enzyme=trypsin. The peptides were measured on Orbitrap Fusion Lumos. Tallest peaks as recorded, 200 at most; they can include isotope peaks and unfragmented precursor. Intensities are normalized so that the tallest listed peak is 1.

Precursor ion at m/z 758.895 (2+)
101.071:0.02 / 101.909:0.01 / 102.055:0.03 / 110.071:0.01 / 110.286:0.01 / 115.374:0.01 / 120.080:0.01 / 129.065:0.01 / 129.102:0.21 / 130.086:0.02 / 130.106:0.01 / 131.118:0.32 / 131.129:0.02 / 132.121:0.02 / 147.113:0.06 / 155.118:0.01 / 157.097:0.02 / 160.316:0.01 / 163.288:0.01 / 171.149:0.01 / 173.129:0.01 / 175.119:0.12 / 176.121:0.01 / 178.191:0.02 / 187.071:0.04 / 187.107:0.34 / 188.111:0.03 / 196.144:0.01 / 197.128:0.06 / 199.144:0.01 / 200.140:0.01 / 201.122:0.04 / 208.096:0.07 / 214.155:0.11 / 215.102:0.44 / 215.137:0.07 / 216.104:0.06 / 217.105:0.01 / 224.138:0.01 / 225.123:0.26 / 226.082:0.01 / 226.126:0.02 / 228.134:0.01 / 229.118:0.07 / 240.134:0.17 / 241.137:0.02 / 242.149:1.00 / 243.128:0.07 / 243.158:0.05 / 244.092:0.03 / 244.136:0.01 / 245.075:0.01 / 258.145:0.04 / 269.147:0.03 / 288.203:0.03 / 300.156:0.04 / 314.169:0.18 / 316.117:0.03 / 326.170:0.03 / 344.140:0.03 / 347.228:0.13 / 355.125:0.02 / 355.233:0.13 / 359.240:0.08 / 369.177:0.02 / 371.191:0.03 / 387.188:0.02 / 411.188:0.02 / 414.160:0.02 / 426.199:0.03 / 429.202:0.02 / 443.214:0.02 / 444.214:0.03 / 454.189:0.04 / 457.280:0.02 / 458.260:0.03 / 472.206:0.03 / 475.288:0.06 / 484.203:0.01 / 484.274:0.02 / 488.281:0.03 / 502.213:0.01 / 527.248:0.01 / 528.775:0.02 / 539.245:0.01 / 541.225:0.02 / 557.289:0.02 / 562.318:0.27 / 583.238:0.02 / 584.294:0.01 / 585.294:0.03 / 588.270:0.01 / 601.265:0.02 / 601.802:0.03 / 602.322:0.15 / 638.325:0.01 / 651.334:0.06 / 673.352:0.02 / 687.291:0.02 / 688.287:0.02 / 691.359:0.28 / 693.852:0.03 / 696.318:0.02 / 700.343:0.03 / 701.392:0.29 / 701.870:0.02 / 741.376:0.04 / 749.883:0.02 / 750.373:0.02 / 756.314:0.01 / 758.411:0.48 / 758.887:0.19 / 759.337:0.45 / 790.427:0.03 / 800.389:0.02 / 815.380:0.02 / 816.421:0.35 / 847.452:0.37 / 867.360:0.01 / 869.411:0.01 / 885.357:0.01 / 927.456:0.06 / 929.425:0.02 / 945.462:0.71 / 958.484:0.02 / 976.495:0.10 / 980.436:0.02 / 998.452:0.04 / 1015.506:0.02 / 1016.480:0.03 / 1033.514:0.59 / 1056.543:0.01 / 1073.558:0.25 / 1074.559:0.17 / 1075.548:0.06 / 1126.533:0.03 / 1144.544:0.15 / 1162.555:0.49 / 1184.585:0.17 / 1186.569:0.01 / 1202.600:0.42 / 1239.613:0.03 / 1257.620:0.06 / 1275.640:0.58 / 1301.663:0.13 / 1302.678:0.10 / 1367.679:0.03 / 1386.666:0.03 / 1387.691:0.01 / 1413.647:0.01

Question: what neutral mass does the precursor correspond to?
1515.775 Da; that is (m/z − 1.00728) times 2.

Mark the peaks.
147.113: y1 | 347.228: y3 | 475.288: y4 | 562.318: y5 | 691.359: y6 | 790.427: y7 | 847.452: y8 | 976.495: y9 | 1033.514: y10 | 1162.555: y11 | 1275.640: y12 | 638.325: y12++ | 242.149: b2 | 355.233: b3 | 484.274: b4 | 129.102: y1-H2O | 130.086: y1-NH3 | 457.280: y4-H2O | 458.260: y4-NH3 | 673.352: y6-H2O | 958.484: y9-H2O | 1015.506: y10-H2O | 1016.480: y10-NH3 | 1144.544: y11-H2O | 1257.620: y12-H2O | 1386.666: y13-NH3 | 224.138: b2-H2O | 225.123: b2-NH3 | 214.155: a2 | 749.883: p-H2O++ | 157.097: GV internal | 173.129: SI-CO internal | 187.071: EG internal | 201.122: SI internal | 226.082: GEG-H2O internal | 229.118: VE internal | 244.092: GEG internal | 300.156: IEG internal | 371.191: QIE internal | 101.071: Q immonium | 102.055: E immonium | 130.106: y1-H2O 13C | 226.126: b2-NH3 13C

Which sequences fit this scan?
LQIEGEGVESQSIK [firm]

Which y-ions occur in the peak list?
y1, y3, y4, y5, y6, y7, y8, y9, y10, y11 and y12.

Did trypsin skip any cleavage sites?
There are none.

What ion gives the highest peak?
The peak at m/z 242.149 comes from b2, that is, the first 2 residues (LQ), charge 1+.